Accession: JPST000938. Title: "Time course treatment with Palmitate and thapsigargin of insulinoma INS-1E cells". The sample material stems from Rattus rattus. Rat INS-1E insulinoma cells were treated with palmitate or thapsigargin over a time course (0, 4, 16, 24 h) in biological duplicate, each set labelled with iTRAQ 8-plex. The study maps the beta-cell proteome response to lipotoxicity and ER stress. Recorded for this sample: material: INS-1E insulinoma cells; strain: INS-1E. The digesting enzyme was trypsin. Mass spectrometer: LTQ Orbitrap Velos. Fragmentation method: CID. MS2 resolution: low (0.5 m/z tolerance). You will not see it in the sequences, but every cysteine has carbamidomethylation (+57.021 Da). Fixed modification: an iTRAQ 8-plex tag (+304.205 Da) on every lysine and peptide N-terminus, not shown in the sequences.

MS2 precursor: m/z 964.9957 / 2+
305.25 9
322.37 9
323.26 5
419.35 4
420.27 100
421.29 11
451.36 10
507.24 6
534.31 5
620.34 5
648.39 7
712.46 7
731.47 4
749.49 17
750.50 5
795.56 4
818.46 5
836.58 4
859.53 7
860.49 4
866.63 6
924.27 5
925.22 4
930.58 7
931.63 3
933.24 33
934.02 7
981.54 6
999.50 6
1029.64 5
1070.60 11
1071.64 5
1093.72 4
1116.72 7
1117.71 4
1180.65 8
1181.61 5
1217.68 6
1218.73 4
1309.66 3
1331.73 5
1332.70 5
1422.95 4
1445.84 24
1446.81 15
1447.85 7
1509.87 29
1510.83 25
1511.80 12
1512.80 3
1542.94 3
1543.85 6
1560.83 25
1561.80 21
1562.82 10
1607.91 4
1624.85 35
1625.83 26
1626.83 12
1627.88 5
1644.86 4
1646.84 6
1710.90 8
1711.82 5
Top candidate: N(+0.98)SLESYAFNM(+15.99)K - near certain
Monoisotopic mass: 1927.9811 Da
Backbone bonds with an ion: 10 of 10
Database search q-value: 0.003
Observed mass: 1927.977 Da
Assignments: b1 420.27 | y10 1509.87 | y10 iso1 1510.83 | b4 749.49 | b1 iso1 421.29 | b7 1070.60 | y1 451.36 | y7 1180.65 | y5 930.58 | y3 712.46 | y4 859.53 | b8 1217.68 | b6-H2O 981.54 | b6 999.50 | b2 507.24 | b5-H2O 818.46 | y7 iso1 1181.61 | b9 1331.73 | b7 iso1 1071.64 | b4 iso1 750.50 | b3 620.34 | b9 iso1 1332.70 | b8 iso1 1218.73 | b4-H2O 731.47 | y4 iso1 860.49 | y6 1093.72 | b5 836.58 | y5 iso1 931.63 | y8 1309.66